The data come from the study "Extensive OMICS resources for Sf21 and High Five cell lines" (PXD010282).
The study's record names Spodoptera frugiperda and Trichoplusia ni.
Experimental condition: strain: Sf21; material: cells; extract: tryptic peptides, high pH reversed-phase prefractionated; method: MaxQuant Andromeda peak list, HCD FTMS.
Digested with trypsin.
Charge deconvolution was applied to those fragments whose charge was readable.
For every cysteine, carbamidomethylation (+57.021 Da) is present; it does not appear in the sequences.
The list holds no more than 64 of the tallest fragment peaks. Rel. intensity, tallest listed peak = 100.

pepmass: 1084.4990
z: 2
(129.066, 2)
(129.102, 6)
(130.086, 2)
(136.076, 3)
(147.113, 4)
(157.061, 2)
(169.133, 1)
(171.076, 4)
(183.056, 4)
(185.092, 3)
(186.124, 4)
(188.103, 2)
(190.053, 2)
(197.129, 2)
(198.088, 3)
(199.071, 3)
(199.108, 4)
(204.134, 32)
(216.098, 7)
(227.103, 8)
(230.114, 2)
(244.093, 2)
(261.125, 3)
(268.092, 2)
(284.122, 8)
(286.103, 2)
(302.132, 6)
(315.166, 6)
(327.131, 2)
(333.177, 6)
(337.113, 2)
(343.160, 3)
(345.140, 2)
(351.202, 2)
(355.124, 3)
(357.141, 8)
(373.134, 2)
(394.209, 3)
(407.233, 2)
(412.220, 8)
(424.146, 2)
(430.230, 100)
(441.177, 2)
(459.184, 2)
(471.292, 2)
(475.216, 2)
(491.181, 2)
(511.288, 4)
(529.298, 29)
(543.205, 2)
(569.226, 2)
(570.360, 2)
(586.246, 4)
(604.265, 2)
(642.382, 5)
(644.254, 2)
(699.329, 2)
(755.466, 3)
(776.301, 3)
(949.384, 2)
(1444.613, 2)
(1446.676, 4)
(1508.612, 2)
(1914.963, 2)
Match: QSSSSTTDEDDM[Oxidation]LLIVPEGK
Est. probability: 90%
Theoretical neutral mass: 2166.9838 Da | Mass error: -0.2 ppm | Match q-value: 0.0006 | Order taken from the database: Q1-S2, S3-L13
Assignments:
mz,ion
147.113,y1
204.134,y2
333.177,y3
430.230,y4
529.298,y5
642.382,y6
755.466,y7
216.098,b2
129.102,y1-H2O
130.086,y1-NH3
186.124,y2-H2O
315.166,y3-H2O
412.220,y4-H2O
511.288,y5-H2O
198.088,b2-H2O
199.071,b2-NH3
286.103,b3-NH3
373.134,b4-NH3
459.184,b5-H2O
776.301,b8-H2O
1508.612,b14-H2O
188.103,a2
169.133,int. VP-CO
197.129,int. VP
199.108,int. PE-CO
227.103,int. PE
261.125,int. M[Oxidation]L
284.122,int. PEG
491.181,int. DDM[Oxidation]L